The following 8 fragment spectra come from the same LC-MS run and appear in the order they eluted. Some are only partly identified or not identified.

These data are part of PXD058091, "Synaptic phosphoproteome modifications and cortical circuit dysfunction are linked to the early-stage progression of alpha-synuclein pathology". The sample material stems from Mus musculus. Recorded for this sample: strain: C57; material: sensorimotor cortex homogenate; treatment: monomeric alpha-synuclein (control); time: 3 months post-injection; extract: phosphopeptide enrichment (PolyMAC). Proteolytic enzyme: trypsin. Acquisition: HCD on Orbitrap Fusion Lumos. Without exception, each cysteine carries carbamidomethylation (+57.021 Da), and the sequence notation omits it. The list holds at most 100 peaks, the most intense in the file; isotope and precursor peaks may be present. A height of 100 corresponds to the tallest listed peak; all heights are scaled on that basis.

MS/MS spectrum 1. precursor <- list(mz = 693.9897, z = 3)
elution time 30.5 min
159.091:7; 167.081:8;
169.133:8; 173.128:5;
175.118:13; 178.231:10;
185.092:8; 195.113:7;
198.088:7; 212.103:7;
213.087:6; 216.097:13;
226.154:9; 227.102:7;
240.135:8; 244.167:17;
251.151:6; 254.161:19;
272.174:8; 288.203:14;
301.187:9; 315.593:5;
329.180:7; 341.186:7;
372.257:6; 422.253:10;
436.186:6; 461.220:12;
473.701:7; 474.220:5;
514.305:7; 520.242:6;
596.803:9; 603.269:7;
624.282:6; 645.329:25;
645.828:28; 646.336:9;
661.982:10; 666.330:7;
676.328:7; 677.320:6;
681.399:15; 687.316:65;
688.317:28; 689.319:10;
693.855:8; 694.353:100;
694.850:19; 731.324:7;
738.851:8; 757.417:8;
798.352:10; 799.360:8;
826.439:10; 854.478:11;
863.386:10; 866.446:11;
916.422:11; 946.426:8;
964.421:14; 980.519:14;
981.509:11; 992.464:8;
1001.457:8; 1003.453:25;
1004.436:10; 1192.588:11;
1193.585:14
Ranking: {"RPS[+79.9663]VTQGTGLSTQPECGPK": "95%"}
Backbone bonds with an ion: 8 of 18 | From protein: Non-lysosomal glucosylceramidase (Gba2, Q69ZF3)
Fragment assignments:
ion	m/z
y2+	244.167
y3+	301.187
y4+	461.220
y6+	687.316
y8+	916.422
y9+	1003.453
b2+	254.161
b9+	964.421
y2-H2O+	226.154
y7-NH3+	798.352
b4-H3PO4+	422.253
b5-H2O+	603.269
b6-H2O+	731.324
b9-H3PO4+	866.446
b9-H2O+	946.426
internal-GTG-H2O	198.088
internal-GTG	216.097
internal-VTQ	329.180
y6+ iso1	688.317
y6+ iso2	689.319
y7-NH3+ iso1	799.360

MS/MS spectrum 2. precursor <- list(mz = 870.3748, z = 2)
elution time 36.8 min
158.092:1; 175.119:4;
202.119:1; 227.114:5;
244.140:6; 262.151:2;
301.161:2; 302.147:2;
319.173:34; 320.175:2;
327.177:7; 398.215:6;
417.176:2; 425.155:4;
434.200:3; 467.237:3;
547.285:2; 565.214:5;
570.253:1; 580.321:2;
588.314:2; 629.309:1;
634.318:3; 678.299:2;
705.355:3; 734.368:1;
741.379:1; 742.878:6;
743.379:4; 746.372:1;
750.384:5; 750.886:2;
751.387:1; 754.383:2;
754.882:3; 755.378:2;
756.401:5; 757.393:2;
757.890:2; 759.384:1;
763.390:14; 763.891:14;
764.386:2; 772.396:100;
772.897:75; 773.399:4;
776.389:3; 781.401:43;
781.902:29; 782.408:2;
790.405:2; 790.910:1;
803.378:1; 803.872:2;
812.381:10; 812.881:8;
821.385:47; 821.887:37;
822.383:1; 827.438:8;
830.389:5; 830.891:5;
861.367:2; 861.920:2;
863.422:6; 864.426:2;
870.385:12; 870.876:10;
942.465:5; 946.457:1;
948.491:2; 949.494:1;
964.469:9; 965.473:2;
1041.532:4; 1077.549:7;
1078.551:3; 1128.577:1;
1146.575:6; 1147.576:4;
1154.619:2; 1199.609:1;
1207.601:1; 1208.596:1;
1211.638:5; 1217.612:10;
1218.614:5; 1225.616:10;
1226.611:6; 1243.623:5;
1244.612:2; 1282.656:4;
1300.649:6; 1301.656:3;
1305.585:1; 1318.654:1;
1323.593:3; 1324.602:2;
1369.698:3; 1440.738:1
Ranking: {"SRT[+79.9663]AS[+79.9663]LTSAASIDGSR": "75%", "S[+79.9663]RTAS[+79.9663]LTSAASIDGSR": "20%"}
From protein: Protein NDRG2 (Ndrg2, Q9QYG0)
Fragment assignments (best match):
ion	m/z
y1+	175.119
y2+	262.151
y3+	319.173
y4+	434.200
y5+	547.285
y6+	634.318
y7+	705.355
y8+	776.389
y9+	863.422
y10+	964.469
y11+	1077.549
b2+	244.140
b3+	425.155
y1-NH3+	158.092
y3-H2O+	301.161
y3-NH3+	302.147
y4-NH3+	417.176
y10-H2O+	946.457
y12-H3PO4+	1146.575
y13-H3PO4+	1217.612
b2-NH3+	227.114
b3-H3PO4+	327.177
b4-H3PO4+	398.215
b5-H3PO4+	565.214
b6-H3PO4+	678.299
b13-H3PO4+	1323.593
precursor-H3PO4++	821.385
precursor-H2O++	861.367
y3+ iso1	320.175
precursor-H3PO4++ iso1	821.887
precursor-H3PO4++ iso2	822.383
y9+ iso1	864.426
y10+ iso1	965.473
y11+ iso1	1078.551
y12-H3PO4+ iso1	1147.576
y13-H3PO4+ iso1	1218.614
b13-H3PO4+ iso1	1324.602

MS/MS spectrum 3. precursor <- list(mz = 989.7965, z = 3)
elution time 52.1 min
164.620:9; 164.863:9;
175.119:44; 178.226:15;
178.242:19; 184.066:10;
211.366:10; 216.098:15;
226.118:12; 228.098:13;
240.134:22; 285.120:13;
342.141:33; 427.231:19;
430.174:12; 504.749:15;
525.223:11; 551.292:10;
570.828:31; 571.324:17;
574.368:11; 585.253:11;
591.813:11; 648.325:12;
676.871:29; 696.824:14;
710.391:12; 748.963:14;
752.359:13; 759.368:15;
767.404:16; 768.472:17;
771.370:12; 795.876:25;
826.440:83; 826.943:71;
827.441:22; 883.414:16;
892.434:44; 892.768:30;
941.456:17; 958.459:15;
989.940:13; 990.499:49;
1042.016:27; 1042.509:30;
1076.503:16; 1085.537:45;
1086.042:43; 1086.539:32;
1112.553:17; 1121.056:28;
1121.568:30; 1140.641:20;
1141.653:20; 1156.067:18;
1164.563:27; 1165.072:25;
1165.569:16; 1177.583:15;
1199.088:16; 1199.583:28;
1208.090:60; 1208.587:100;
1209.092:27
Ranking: {"TNS[+79.9663]GISSASGGSTEPTTPDSERPAQALLR": "80%", "TNSGIS[+79.9663]SASGGSTEPTTPDSERPAQALLR": "5%"}
From protein: Ral GTPase-activating protein subunit beta (Ralgapb, Q8BQZ4)
Fragment assignments (best match):
ion	m/z
y1+	175.119
y7+	768.472
y10+	1140.641
y10++	570.828
y12++	676.871
y15++	826.440
y20++	1042.016
y21++	1085.537
y22++	1121.056
y23++	1164.563
y24++	1208.090
b2+	216.098
y22-NH3++	1112.553
y23-NH3++	1156.067
y24-H2O++	1199.088
y24-NH3++	1199.583
b3-H3PO4+	285.120
b4-H3PO4+	342.141
y15++ iso1	826.943
y15++ iso2	827.441
y20++ iso1	1042.509
y21++ iso1	1086.042
y21++ iso2	1086.539
y10+ iso1	1141.653
y23++ iso1	1165.072
y23++ iso2	1165.569
y24++ iso1	1208.587
y24++ iso2	1209.092

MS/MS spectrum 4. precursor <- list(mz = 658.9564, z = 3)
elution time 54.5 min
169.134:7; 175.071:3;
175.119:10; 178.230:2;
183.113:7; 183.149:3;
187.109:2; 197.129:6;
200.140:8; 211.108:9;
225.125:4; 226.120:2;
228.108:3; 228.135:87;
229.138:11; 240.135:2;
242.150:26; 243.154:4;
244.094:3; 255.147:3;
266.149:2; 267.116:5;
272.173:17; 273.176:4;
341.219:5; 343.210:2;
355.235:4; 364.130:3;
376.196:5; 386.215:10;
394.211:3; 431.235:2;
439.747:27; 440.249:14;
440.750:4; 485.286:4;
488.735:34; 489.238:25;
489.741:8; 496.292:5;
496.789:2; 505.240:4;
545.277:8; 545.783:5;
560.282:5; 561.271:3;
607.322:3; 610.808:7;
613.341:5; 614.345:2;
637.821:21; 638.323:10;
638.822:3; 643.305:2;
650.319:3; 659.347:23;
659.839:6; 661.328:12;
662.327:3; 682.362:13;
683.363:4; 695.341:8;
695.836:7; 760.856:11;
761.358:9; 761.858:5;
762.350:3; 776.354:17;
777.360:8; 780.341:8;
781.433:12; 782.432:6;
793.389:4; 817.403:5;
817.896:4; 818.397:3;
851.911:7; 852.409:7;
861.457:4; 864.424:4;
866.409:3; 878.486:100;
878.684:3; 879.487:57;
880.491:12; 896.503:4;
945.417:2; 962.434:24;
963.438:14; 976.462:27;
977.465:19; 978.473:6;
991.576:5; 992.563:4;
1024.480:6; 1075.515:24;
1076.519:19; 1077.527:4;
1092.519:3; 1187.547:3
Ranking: {"SSS[+79.9663]LMDIREEELEGGSR": "90%"}
Backbone bonds with an ion: 8 of 16 | From protein: Alsin (Als2, Q920R0)
Fragment assignments:
ion	m/z
y1+	175.119
y4+	376.196
y5+	505.240
y11++	637.821
y12++	695.341
y13++	760.856
y14++	817.403
b2+	175.071
y15-H3PO4++	851.911
b3-H3PO4+	244.094
y11++ iso1	638.323
y11++ iso2	638.822
y13++ iso1	761.358
y13++ iso2	761.858
y15-H3PO4++ iso1	852.409

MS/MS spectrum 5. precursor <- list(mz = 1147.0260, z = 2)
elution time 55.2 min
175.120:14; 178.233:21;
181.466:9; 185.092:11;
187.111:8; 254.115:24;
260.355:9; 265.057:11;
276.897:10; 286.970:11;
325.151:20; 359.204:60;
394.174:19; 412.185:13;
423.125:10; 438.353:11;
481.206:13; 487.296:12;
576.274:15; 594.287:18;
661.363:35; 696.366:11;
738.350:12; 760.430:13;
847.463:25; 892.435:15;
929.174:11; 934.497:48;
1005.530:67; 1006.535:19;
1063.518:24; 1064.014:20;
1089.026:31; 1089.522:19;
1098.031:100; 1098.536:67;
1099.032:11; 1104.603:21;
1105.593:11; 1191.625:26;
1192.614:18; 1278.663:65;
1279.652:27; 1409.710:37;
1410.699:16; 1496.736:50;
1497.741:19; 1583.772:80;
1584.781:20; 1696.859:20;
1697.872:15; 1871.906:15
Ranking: {"SPS[+79.9663]ASSLSSMSSVASSVSSKPSR": "50%", "S[+79.9663]PSASSLSSMSSVASSVSSKPSR": "25%", "SPSAS[+79.9663]SLSSMSSVASSVSSKPSR": "20%"}
From protein: CAP-Gly domain-containing linker protein 1 (Clip1, Q922J3)
Fragment assignments (best match):
ion	m/z
y1+	175.120
y3+	359.204
y4+	487.296
y6+	661.363
y7+	760.430
y8+	847.463
y9+	934.497
y10+	1005.530
y11+	1104.603
y12+	1191.625
y13+	1278.663
y14+	1409.710
y15+	1496.736
y16+	1583.772
y17+	1696.859
y18++	892.435
b2+	185.092
b4+	423.125
b3-H3PO4+	254.115
b4-H3PO4+	325.151
b5-H3PO4+	412.185
precursor-H3PO4++	1098.031
internal-PS[+79.9663]	265.057
y10+ iso1	1006.535
precursor-H3PO4++ iso1	1098.536
precursor-H3PO4++ iso2	1099.032
y15+ iso1	1497.741
y16+ iso1	1584.781
y17+ iso1	1697.872

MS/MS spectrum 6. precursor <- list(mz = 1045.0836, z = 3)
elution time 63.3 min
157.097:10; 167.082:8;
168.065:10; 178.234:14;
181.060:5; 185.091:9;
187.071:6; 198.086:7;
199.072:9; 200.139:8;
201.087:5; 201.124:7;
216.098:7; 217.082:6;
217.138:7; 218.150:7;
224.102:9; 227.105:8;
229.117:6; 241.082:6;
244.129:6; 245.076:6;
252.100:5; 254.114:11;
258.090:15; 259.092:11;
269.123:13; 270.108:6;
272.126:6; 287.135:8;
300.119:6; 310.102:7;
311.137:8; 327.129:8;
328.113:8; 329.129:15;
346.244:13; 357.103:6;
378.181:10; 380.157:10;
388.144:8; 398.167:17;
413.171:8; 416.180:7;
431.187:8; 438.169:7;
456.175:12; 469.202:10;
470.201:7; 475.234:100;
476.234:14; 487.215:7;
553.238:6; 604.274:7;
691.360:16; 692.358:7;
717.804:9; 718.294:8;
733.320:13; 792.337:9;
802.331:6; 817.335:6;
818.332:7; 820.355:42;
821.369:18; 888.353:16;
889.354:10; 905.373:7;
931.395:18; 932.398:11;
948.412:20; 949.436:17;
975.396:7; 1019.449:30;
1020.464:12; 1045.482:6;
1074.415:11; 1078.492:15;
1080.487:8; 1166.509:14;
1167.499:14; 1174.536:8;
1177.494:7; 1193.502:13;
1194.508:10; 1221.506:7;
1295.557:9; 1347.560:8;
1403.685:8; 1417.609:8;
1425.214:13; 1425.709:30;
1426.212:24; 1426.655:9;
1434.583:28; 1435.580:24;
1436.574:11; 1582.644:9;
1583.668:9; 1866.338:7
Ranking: {"EGTQASEGYFSQS[+79.9663]QEEEFAQSEEPCAK": "35%", "EGTQASEGYFS[+79.9663]QSQEEEFAQSEEPCAK": "35%", "EGTQAS[+79.9663]EGYFSQSQEEEFAQSEEPCAK": "25%"}
From protein: Drebrin (Dbn1, Q9QXS6)
Fragment assignments (best match):
ion	m/z
y2+	218.150
y3+	378.181
y4+	475.234
y5+	604.274
y6+	733.320
y7+	820.355
y8+	948.412
y9+	1019.449
y10+	1166.509
y11+	1295.557
b2+	187.071
b4+	416.180
b5+	487.215
y2-H2O+	200.139
y2-NH3+	201.124
b3-H2O+	270.108
b4-H2O+	398.167
b5-H2O+	469.202
b9-H2O+	905.373
internal-GTQ-H2O	269.123
internal-GTQ	287.135
internal-PCA	329.129
b5-H2O+ iso1	470.201
y4+ iso1	476.234

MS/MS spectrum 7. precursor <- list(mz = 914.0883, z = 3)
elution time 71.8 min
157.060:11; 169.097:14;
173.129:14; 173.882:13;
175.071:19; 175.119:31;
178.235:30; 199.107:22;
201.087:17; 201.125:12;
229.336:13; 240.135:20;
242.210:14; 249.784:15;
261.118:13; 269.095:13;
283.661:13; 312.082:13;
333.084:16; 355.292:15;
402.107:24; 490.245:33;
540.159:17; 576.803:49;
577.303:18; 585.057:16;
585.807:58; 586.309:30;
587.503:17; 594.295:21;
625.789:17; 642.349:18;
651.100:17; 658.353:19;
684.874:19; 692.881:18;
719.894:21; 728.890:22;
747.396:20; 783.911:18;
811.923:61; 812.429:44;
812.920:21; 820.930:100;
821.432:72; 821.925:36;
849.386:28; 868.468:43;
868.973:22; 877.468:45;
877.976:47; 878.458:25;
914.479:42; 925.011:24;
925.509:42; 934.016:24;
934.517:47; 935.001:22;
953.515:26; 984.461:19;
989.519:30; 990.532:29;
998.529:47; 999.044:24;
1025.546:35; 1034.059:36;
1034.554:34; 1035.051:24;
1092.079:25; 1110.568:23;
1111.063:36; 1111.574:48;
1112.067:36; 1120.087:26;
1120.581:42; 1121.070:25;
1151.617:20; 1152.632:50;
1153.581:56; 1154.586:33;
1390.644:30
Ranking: {"SSS[+79.9663]CGDAELLGQATLPVGSPSRPMSR": "55%", "SS[+79.9663]SCGDAELLGQATLPVGSPSRPMSR": "20%", "S[+79.9663]SSCGDAELLGQATLPVGSPSRPMSR": "15%"}
From protein: Phospholipid transfer protein C2CD2L (C2cd2l, Q80X80)
Fragment assignments (best match):
ion	m/z
y1+	175.119
y4+	490.245
y11++	585.807
y12++	642.349
y16++	820.930
y17++	877.468
y18++	934.016
y19++	998.529
y20++	1034.059
y22++	1120.087
b2+	175.071
y11-NH3+	1153.581
y11-H2O++	576.803
y15-NH3++	783.911
y16-H2O++	811.923
y17-H2O++	868.468
y18-H2O++	925.011
y18-NH3++	925.509
y20-NH3++	1025.546
b2-H2O+	157.060
internal-AE	201.087
internal-CGD	333.084
y11-H2O++ iso1	577.303
y11++ iso1	586.309
y16-H2O++ iso1	812.429
y16++ iso1	821.432
y17-H2O++ iso1	868.973
y17++ iso1	877.976
y18++ iso1	934.517
y20++ iso1	1034.554
y20++ iso2	1035.051
y22++ iso1	1120.581
y11-NH3+ iso1	1154.586

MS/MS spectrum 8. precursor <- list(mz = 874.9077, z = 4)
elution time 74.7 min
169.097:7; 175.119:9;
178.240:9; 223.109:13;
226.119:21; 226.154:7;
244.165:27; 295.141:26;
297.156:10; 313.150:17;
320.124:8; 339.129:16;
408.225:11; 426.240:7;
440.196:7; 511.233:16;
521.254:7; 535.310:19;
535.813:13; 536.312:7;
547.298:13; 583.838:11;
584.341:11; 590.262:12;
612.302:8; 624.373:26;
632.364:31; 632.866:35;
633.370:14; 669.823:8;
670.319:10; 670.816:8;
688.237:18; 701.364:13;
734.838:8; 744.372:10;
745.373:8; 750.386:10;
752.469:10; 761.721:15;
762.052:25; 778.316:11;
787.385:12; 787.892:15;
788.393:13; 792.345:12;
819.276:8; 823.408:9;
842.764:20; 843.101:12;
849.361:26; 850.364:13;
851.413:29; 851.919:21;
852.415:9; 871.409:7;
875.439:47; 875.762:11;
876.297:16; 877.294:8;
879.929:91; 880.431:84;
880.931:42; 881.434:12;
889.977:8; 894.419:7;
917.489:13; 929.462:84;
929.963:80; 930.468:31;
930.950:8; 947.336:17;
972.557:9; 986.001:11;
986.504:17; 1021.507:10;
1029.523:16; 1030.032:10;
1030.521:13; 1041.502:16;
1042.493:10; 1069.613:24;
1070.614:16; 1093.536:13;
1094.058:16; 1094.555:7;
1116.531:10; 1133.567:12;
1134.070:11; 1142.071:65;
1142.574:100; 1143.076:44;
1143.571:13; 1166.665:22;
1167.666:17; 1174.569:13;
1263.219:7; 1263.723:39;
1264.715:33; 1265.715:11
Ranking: {"[-17.0265]-QSGT[+79.9663]PPGMGAPGIPGASIVGGAGGREPSTTSGGGQLNR": "85%", "[-17.0265]-QS[+79.9663]GTPPGMGAPGIPGASIVGGAGGREPSTTSGGGQLNR": "5%"}
Backbone bonds with an ion: 14 of 37 | From protein: RAB11-binding protein RELCH (Relch, Q148V7)
Fragment assignments (best match):
ion	m/z
y1+	175.119
y7+	701.364
y12+	1174.569
y16++	787.385
y18++	851.413
y19++	879.929
y20++	929.462
y21++	986.001
y22++	1029.523
y24++	1093.536
y25++	1142.071
y25+++	761.721
b7+	688.237
b8+	819.276
b10+	947.336
y19-NH3++	871.409
y25-NH3++	1133.567
b4-H3PO4+	339.129
b7-H3PO4+	590.262
b9-H3PO4+	778.316
b10-H3PO4+	849.361
b13-H3PO4+	1116.531
internal-GAP	226.119
internal-PGAS	313.150
internal-PPGMG	440.196
internal-PPGMGA	511.233
y25+++ iso1	762.052
y16++ iso1	787.892
y16++ iso2	788.393
b10-H3PO4+ iso1	850.364
y18++ iso1	851.919
y18++ iso2	852.415
y19++ iso1	880.431
y19++ iso2	880.931
y19++ iso3	881.434
y20++ iso1	929.963
y20++ iso2	930.468
y21++ iso1	986.504
y22++ iso1	1030.032
y25-NH3++ iso1	1134.070
y25++ iso1	1142.574
y25++ iso2	1143.076
y25++ iso3	1143.571